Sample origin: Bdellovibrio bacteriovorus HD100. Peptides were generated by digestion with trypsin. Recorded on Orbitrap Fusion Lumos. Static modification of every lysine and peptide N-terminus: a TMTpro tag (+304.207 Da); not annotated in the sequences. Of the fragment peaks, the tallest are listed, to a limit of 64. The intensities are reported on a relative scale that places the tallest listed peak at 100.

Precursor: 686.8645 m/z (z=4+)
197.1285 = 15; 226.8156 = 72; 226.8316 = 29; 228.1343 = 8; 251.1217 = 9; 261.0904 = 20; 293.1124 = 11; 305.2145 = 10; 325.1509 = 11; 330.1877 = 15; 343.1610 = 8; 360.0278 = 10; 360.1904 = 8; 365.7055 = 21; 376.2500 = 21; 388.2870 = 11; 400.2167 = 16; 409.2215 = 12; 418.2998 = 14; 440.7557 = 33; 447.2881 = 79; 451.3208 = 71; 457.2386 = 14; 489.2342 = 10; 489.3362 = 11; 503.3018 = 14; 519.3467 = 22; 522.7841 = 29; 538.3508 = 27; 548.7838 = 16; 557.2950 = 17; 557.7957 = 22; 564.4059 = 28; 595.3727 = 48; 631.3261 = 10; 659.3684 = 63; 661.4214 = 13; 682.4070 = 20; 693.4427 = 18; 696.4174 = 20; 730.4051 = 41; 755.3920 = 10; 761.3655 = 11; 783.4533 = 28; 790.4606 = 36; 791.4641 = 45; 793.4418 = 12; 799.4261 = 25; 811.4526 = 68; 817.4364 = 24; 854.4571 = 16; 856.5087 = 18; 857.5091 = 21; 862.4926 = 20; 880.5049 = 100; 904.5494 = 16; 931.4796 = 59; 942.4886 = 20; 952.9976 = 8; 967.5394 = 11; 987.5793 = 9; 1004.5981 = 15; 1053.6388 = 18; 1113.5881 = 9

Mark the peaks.
451.3208,y1 +K
538.3508,y2 +S
595.3727,y3 +G
696.4174,y4 +T
783.4533,y5 +S
880.5049,y6 +P
440.7557,y6²⁺
376.2500,b1 +A
447.2881,b2 +A
659.3684,b4 +PD
730.4051,b5 +A
817.4364,b6 +S
931.4796,b7 +N
862.4926,y6-H2O
799.4261,b6-H2O
1113.5881,b9-H2O
228.1343,internal NI
261.0904,internal ME
325.1509,internal EVN-H2O
343.1610,internal EVN
305.2145,whole tag

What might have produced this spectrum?
AAPDASNISFMEVNLPSTGSK (firm, 99%)
Probably co-isolated: IATAEITPVYEIK, 3+, precursor 686.08. Ions: b2 489.3362, y2 564.4059, b4 661.4214, y3 693.4427, b5 790.4606, y4 856.5087, b7 1004.5981